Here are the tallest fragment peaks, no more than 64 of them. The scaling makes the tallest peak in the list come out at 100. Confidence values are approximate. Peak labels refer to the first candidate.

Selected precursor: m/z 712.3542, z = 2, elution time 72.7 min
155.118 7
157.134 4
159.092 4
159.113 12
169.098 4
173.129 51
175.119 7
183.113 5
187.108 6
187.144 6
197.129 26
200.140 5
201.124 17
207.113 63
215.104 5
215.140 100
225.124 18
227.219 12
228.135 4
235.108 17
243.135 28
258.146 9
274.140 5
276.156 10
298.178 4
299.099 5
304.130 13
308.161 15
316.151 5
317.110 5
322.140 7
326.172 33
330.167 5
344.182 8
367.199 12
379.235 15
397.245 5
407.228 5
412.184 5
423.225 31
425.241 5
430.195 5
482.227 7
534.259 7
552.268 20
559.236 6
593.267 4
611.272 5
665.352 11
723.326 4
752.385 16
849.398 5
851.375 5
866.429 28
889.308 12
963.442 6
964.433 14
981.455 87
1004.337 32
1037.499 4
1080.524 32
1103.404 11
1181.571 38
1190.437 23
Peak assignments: 276.156 -> y2 +EK, 423.225 -> y3 +F, 552.268 -> y4 +E, 665.352 -> y5 +L, 752.385 -> y6 +S, 866.429 -> y7 +N, 981.455 -> y8 +D, 1080.524 -> y9 +V, 1181.571 -> y10 +T, 243.135 -> b2 +EL, 344.182 -> b3 +T, 258.146 -> y2-H2O, 534.259 -> y4-H2O, 849.398 -> y7-NH3, 963.442 -> y8-H2O, 964.433 -> y8-NH3, 482.227 -> y8-H2O++, 225.124 -> b2-H2O, 326.172 -> b3-H2O, 425.241 -> b4-H2O, 215.140 -> a2, 173.129 -> int(TV-CO), 183.113 -> int(TV-H2O), 187.108 -> int(VD-CO), 201.124 -> int(TV), 215.104 -> int(VD), 299.099 -> int(DNS-H2O), 316.151 -> int(TVD), 317.110 -> int(DNS), 330.167 -> int(SLE), 430.195 -> int(TVDN)
Best hit: ELTVDNSLEFEK
ID confidence: firm
Elemental formula: C62H98N14O24 | Share of listed intensity explained: 63% | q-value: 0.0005 | Source protein: Probable ribosome biogenesis protein RLP24 (rsl24d1, Q7ZTZ2) | Residues: 62-73 | Order not shown by the fragments: E1-L2, E11-K12

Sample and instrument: Taxon: Danio rerio. Proteins were subjected to digestion with trypsin. Peptide fragmentation: HCD.